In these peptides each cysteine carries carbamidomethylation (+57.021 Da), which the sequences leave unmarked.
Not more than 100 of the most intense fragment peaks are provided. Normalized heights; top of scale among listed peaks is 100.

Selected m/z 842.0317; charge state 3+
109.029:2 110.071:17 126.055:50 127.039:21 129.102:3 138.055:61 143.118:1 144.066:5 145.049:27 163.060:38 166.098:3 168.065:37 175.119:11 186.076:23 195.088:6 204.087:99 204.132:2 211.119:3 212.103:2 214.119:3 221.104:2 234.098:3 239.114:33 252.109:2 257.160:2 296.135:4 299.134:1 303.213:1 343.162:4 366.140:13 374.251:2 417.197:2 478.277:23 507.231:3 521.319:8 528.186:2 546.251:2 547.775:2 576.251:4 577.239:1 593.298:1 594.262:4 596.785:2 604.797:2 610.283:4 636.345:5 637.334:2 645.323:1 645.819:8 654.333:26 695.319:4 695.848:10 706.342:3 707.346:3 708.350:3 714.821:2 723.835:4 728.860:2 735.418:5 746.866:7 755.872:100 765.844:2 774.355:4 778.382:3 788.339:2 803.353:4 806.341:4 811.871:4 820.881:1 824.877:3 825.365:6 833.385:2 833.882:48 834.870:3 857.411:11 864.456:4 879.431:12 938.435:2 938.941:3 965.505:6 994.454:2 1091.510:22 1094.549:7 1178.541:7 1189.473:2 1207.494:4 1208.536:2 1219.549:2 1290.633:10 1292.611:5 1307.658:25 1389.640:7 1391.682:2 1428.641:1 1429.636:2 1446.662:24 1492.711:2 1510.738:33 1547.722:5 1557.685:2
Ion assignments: y1 +R = 175.119; y2 +K = 303.213; y3 +A = 374.251; y4 +F = 521.319; y5 +D = 636.345; y6 +V = 735.418; y7 +E = 864.456; y8 +T = 965.505; y9 +E = 1094.549; y9^2 = 547.775; y10^2 +N = 604.797; b2 +VN = 214.119; b3 +E = 343.162; HexNAc fragment oxonium = 138.055; HexNAc fragment oxonium = 144.066; HexNAc-2H2O oxonium = 168.065; HexNAc-H2O oxonium = 186.076; HexNAc oxonium = 204.087; HexHexNAc oxonium = 366.140; Hex2HexNAc oxonium = 528.186; Y0^2 = 654.333; Y1^2 = 755.872; Y2^2 = 857.411; Y3^2 = 938.435; Y0 = 1307.658; Y1 = 1510.738; Y3^2 iso1 = 938.941
Call: VN[+1216.4229]ETEVDFAKR
Probability correct: 90%
Other candidates: none
Modified residues: an N-glycan of composition HexNAc2Hex5 on N2; Chemical formula: C102H166N18O55; Backbone bonds with an ion: 10 of 10; From protein: Cellular repressor of E1A stimulateds 1 (CREG1, F6XUV6); Location: 159-169; Organism: Equus caballus; Observed mass: 2523.073 Da

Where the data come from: Organism of origin: Equus caballus. Embryo samples concentrated on 10K Amicon filters, short SDS-PAGE, in-gel reduction, alkylation, LysC and trypsin digestion; nano-LC on a 50 cm C18 EasySpray column coupled to a Q Exactive HF-X, data-dependent acquisition, MaxQuant analysis. Sample conditions: material: embryo (conceptus). Proteins were subjected to digestion with trypsin. Method used for fragmentation: HCD.